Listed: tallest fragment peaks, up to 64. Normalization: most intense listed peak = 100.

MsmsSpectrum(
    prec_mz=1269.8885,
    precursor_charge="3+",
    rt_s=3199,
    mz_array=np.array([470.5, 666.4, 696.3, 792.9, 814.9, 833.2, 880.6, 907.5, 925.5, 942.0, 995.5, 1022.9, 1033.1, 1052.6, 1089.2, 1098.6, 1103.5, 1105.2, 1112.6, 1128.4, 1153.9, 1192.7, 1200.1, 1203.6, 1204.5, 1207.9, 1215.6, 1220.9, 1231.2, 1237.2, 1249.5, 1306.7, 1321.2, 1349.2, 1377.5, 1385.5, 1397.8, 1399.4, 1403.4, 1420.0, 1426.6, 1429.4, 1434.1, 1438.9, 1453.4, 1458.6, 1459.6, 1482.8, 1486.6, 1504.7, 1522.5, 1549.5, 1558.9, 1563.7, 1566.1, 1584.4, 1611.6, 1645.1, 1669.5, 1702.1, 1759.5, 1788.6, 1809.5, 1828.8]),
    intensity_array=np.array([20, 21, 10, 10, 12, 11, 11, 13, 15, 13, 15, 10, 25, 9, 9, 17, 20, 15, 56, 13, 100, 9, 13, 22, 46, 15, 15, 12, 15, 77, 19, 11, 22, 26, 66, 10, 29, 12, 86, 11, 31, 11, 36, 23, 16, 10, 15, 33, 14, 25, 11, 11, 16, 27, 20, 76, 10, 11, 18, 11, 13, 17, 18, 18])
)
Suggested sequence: SQEVTAGGILGPGNHLLDS(+79.97)PSLT(+79.97)PGEDGDS(+79.97)PVPTPR - toss-up; or SQEVTAGGILGPGNHLLDS(+79.97)PS(+79.97)LTPGEDGDS(+79.97)PVPTPR - long shot
Neutral mass: 3806.644 Da
Annotated peaks for the leading candidate: 1153.9: b23-H3PO4 2+, 1403.4: y13, 1237.2: prec-H3PO4 3+, 1584.4: y14, 1377.5: y26-H3PO4 2+, 1112.6: b22 2+, 1434.1: y27-H3PO4 2+, 1482.8: y27 2+, 1426.6: y26 2+, 1321.2: y23 2+, 666.4: y6, 1103.5: y10-NH3 or b22-H2O 2+, 1249.5: y11, 1669.5: b33-H3PO4 2+ or b32 2+, 1828.8: b19-H3PO4, 1231.2: b25-H3PO4 2+, 995.5: b11-H2O, 1486.6: y14-H3PO4, 907.5: y9-H3PO4, 880.6: b18 2+, 1306.7: y12, 833.2: y7, 1385.5: y13-H2O, 792.9: y14 2+

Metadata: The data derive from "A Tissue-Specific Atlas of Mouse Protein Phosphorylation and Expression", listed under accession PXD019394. The sample derives from Mus musculus. Sample details: run type: fraction series; material: testis; extract: phosphopeptides, SCX-IMAC enrichment; fraction: 2. The enzyme used for digestion was trypsin. Mass spectrometer: LTQ Orbitrap. Fragmentation method: CID. Fragment tolerance: 0.5 m/z.